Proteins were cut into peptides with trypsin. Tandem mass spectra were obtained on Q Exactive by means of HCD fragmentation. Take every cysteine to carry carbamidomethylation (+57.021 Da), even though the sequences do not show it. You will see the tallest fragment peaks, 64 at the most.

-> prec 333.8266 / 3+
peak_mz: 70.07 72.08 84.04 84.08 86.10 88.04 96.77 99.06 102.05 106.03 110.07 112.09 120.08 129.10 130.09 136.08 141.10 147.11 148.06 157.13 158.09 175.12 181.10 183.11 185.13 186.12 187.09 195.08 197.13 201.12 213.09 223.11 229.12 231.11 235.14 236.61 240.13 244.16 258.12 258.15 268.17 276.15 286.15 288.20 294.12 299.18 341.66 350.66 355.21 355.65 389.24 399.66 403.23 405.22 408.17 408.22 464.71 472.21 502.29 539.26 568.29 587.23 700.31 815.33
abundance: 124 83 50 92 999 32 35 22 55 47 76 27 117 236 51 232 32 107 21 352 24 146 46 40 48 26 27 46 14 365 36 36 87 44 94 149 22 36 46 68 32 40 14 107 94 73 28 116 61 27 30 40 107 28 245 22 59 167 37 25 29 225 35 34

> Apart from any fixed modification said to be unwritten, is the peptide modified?
None to report.

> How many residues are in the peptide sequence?
Length: 8 residues.

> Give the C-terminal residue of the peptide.
The residue is arginine (R).

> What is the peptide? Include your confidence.
ALDLDHCR
Estimated confidence: high
Not ruled out: none

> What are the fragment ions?
y1+ = 175.12 | y3+ = 472.21 | y3++ = 236.61 | y4+ = 587.23 | y4++ = 294.12 | y5+ = 700.31 | y5++ = 350.66 | y6++ = 408.17 | y7++ = 464.71 | b2+ = 185.13 | y1-NH3+ = 158.09 | y5-H2O++ = 341.66 | y6-NH3++ = 399.66 | a2+ = 157.13 | internal-LD-CO = 201.12 | internal-LD = 229.12 | imm. L/I = 86.10 | imm. D = 88.04 | imm. H = 110.07 | imm. R-NH3 = 112.09

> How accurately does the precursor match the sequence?
Error in ppm: -2.4 (calculated m/z 333.8274).

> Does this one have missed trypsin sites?
The peptide contains none.